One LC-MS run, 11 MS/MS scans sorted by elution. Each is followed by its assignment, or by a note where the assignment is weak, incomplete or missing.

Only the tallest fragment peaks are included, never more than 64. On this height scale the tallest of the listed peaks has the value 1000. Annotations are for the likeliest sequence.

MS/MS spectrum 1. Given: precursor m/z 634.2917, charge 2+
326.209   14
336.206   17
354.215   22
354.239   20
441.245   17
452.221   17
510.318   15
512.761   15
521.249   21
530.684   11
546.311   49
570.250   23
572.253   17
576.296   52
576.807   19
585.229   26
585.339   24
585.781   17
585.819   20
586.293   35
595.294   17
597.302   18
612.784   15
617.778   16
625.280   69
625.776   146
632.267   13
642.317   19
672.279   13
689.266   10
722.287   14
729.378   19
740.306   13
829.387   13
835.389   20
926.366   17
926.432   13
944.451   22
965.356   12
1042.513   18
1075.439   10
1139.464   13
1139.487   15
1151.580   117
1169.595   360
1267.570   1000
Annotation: 740.306 -> y6 | 1139.464 -> y10 | 570.250 -> y10^2 | 354.215 -> b3 +KPQ | 441.245 -> b4 +S | 642.317 -> y6-98 | 722.287 -> y6-18 | 944.451 -> y9-98 | 521.249 -> y10-98^2 | 336.206 -> b3-18 | 597.302 -> b6-98 | 1075.439 -> b10-18 | 625.280 -> parent-18^2 | 625.776 -> parent-17^2 | 1267.570 -> parent
Best hit: KPQSSS(+79.97)TEPAR
Estimated probability: 50%
Other possibilities: KPQSSST(+79.97)EPAR - 45%

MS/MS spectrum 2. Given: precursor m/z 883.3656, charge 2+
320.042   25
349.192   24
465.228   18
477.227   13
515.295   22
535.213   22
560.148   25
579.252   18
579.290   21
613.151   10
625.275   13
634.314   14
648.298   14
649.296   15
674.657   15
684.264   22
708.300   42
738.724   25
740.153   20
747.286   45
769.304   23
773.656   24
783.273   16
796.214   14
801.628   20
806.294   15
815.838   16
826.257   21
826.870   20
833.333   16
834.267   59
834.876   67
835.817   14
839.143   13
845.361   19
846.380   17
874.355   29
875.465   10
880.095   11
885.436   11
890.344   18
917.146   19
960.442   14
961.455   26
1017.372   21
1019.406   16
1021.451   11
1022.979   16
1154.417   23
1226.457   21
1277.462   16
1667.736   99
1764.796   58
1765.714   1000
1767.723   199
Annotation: 477.227 -> y4 | 648.298 -> y6 +GN | 960.442 -> y9 +PNT | 465.228 -> b5 | 806.294 -> b8 +SSS(+79.97) | 1017.372 -> b10 +PN | 845.361 -> y8-18 | 708.300 -> b8-98 | 874.355 -> parent-18^2 | 1765.714 -> parent
Best hit: HGGVNSSS(+79.97)PNTGNQDSK
Estimated probability: 50%
Other possibilities: HGGVNS(+79.97)SSPNTGNQDSK - 20%; HGGVNSS(+79.97)SPNTGNQDSK - 15%

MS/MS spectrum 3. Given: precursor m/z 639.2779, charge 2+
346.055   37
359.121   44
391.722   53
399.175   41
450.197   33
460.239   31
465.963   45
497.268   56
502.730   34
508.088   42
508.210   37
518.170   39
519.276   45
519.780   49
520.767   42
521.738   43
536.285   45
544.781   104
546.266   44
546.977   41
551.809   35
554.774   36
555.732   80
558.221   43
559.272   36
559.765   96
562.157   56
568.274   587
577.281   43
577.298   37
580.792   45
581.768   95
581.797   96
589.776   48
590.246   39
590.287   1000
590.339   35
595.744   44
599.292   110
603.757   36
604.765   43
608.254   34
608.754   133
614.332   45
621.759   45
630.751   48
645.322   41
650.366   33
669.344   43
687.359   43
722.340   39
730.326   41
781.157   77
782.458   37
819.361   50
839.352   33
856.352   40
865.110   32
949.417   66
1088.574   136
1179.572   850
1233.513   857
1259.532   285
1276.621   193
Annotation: 614.332 -> y5 | 391.722 -> y7^2 +PA | 949.417 -> y8 +S(+79.97) | 603.757 -> y10^2 +PC(+57.02) | 554.774 -> y10-98^2 | 722.340 -> b7-98 | 590.287 -> parent-98^2
Best hit: APC(+57.02)S(+79.97)PARGPER
Estimated probability: 99%

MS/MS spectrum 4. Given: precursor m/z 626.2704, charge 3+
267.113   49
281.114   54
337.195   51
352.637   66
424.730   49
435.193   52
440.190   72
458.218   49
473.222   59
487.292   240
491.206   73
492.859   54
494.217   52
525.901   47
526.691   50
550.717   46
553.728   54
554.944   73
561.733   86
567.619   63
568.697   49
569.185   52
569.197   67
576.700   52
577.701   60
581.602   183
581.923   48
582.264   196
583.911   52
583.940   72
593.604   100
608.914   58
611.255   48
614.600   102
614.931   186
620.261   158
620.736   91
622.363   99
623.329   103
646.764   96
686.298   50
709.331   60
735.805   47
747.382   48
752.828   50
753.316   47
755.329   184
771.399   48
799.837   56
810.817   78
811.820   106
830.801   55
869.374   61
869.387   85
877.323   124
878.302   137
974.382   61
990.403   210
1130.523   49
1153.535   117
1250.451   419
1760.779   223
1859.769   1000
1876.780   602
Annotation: 487.292 -> y4 | 755.329 -> y6 +ST(+79.97) | 869.374 -> y7 +N | 435.193 -> y7^2 | 810.817 -> y12^2 | 561.733 -> b8^2 | 771.399 -> y7-98 | 877.323 -> b6-18 | 878.302 -> b6-17 | 990.403 -> b7-18 | 646.764 -> b10-98^2 | 593.604 -> parent-98^3 | 620.261 -> parent-18^3 | 1876.780 -> parent
Best hit: QKHEY(+79.97)ELNST(+79.97)PDKK
Estimated probability: 75%
Other possibilities: QKHEY(+79.97)ELNS(+79.97)TPDKK - 15%

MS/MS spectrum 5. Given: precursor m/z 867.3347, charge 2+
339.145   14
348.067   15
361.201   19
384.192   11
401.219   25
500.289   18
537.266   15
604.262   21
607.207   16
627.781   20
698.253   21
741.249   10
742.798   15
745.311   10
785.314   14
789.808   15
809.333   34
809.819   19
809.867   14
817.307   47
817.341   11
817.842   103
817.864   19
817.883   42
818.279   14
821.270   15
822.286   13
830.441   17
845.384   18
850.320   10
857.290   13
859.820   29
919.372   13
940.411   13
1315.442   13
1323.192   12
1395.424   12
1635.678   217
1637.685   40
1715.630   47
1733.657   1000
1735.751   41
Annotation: 401.219 -> y3 +PER | 698.253 -> y12^2 | 339.145 -> b3 +HSN | 384.192 -> y3-17 | 789.808 -> y14-18^2 | 940.411 -> b10-98 | 1315.442 -> b12-18 | 1733.657 -> parent
Best hit: HSNS(+79.97)SSGSLTNT(+79.97)PER
Estimated probability: 10%
Other possibilities: HSNSS(+79.97)SGSLTNT(+79.97)PER - 10%; HSNSSS(+79.97)GSLTNT(+79.97)PER - 5%; HSNSSSGS(+79.97)LTNT(+79.97)PER - 5%

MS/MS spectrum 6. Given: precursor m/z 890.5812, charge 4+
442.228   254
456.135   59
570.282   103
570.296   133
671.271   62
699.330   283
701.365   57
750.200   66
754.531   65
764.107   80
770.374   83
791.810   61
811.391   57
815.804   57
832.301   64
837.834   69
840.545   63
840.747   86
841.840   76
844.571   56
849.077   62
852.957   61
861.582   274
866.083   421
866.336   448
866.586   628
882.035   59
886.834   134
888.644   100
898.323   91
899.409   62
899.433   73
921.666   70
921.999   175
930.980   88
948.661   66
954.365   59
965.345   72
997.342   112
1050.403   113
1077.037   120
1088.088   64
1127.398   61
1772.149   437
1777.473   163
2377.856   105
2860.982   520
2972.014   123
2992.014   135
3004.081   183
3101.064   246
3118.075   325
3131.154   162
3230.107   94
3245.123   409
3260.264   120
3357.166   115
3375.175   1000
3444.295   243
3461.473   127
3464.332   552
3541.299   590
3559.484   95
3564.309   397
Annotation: 2860.982 -> y24 | 997.342 -> y25^3 +E | 3118.075 -> y26 +Q | 3375.175 -> y28 +EQ | 442.228 -> b4 | 570.282 -> b5 +Q | 699.330 -> b6 +E | 770.374 -> b7 +A | 899.409 -> b8 +E | 2972.014 -> y25-18 | 3101.064 -> y26-17 | 3357.166 -> y28-18 | 866.083 -> parent-98^4 | 866.336 -> parent-98^4+i | 866.586 -> parent-98^4+2i
Best hit: ALEQQEAESDS(+79.97)S(+79.97)DTEEKDDDDDDEEDVGKR
Estimated probability: 10%
Other possibilities: ALEQQEAES(+79.97)DSS(+79.97)DTEEKDDDDDDEEDVGKR - 10%; ALEQQEAES(+79.97)DS(+79.97)SDTEEKDDDDDDEEDVGKR - 10%; ALEQQEAESDS(+79.97)SDT(+79.97)EEKDDDDDDEEDVGKR - 10%

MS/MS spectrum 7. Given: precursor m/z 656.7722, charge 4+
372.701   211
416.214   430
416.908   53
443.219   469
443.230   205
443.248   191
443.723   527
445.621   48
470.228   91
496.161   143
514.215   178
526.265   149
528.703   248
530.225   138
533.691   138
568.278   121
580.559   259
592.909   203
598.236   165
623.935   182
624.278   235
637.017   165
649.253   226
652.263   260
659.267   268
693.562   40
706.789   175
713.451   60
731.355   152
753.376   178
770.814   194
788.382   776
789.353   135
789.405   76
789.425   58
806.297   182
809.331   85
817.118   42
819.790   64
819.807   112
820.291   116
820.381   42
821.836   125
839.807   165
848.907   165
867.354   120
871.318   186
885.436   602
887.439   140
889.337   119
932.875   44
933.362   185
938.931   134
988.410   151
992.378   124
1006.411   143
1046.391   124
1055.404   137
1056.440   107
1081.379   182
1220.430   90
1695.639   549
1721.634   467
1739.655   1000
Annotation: 416.214 -> y4 | 731.355 -> y7 +SEV | 788.382 -> y8 +G | 885.436 -> y9 +P | 443.219 -> y9^2 | 530.225 -> b4 | 659.267 -> b5 +E | 819.807 -> b13^2 | 1739.655 -> b14 +T | 580.559 -> b14^3 | 1055.404 -> b18^2 | 1056.440 -> y20-98^2 | 867.354 -> b7-18 | 770.814 -> b13-98^2 | 1721.634 -> b14-18 | 1006.411 -> b18-98^2 | 1046.391 -> b18-18^2 | 652.263 -> parent-18^4 | 470.228 -> int PGSEV | 496.161 -> int RS(+79.97)GD | 443.723 -> y9^2+i
Best hit: REEDEPEERS(+79.97)GDETPGSEVPGDK
Estimated probability: 90%

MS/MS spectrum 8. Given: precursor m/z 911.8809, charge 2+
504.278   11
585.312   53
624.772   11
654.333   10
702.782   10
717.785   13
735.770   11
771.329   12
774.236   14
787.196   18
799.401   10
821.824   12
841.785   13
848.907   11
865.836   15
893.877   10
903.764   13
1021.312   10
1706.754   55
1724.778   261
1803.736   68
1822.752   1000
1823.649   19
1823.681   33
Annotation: 585.312 -> y5 | 654.333 -> y6-98 | 624.772 -> y11-98^2 | 799.401 -> b7-98 | 1822.752 -> parent
Best hit: FLESPS(+79.97)RSSS(+79.97)PANQR
Estimated probability: 30%
Other possibilities: FLES(+79.97)PSRSSS(+79.97)PANQR - 25%; FLESPSRSS(+79.97)S(+79.97)PANQR - 15%; FLESPSRS(+79.97)SS(+79.97)PANQR - 10%

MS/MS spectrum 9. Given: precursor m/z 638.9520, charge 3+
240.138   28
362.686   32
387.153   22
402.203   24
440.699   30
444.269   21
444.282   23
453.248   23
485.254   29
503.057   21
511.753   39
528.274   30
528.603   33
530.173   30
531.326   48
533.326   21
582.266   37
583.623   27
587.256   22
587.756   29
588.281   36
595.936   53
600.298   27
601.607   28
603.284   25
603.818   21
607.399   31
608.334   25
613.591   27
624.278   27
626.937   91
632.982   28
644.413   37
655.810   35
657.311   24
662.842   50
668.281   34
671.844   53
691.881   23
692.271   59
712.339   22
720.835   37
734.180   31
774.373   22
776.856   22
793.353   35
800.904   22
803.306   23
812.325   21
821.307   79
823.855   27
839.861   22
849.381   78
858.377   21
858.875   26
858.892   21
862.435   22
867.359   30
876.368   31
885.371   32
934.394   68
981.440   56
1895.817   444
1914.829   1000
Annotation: 692.271 -> y5 | 821.307 -> y6 +E | 934.394 -> y7 +L | 668.281 -> y10^2 +YHT | 793.353 -> y12^2 +HL | 595.936 -> y14^3 +AE | 440.699 -> b7^2 | 981.440 -> b8 +T | 655.810 -> b11^2 +LES | 803.306 -> y6-18 | 603.284 -> b10-18^2 | 1914.829 -> parent
Best hit: EAEHLYHTLESSY(+79.97)QK
Estimated probability: 98%

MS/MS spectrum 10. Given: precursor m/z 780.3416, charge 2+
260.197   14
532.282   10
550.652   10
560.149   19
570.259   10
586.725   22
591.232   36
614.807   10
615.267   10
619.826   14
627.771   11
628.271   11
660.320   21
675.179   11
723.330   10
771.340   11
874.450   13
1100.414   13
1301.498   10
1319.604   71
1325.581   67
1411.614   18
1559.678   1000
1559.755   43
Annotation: 260.197 -> y2 +LK | 874.450 -> y8 | 627.771 -> y10^2 +HY(+79.97) | 1325.581 -> y11 +A | 1100.414 -> b9 | 771.340 -> parent-18^2 | 1559.678 -> parent | 628.271 -> y10^2+i
Best hit: FSAHY(+79.97)DAVEAELK
Estimated probability: 90%

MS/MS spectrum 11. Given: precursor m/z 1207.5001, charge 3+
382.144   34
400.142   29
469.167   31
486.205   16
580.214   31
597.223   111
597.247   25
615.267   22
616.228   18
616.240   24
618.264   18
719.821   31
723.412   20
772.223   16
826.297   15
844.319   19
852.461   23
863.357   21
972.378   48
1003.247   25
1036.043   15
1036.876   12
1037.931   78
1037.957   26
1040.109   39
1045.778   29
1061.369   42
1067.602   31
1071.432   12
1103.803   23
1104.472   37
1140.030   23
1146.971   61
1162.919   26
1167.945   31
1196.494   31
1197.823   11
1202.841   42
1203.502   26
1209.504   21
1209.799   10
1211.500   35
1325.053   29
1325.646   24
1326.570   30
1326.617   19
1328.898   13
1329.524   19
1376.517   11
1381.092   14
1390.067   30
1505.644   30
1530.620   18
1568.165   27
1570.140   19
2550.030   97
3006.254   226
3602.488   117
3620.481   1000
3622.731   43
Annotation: 723.412 -> y7 | 852.461 -> y8 +E | 1146.971 -> y22^2 | 1211.500 -> y23^2 +E | 2550.030 -> y24 +Q | 1325.053 -> y25^2 +V | 3006.254 -> y28 +PME | 400.142 -> b5 | 972.378 -> b10 | 1071.432 -> b11 +V | 1381.092 -> y26-17^2 | 469.167 -> b6-18 | 597.223 -> b7-18 | 826.297 -> b9-17 | 1530.620 -> b15-18 | 3620.481 -> parent
Best hit: (-17.03)-QGSGSSQPMEVQEGYGFGSGDDPY(+79.97)SSAEPHVSGVK
Estimated probability: 45%
Other possibilities: (-17.03)-QGSGSSQPMEVQEGY(+79.97)GFGSGDDPYSSAEPHVSGVK - 15%

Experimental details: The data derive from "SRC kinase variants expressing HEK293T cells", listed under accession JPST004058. Biological source: Homo sapiens. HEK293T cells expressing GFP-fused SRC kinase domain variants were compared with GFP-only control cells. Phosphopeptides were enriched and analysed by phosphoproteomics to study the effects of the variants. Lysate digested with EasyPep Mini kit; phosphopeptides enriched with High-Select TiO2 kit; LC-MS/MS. Recorded for this sample: strain: HEK293T; material: cell lysate; extract: TiO2 phosphopeptide enrichment. Proteins were cut into peptides with trypsin.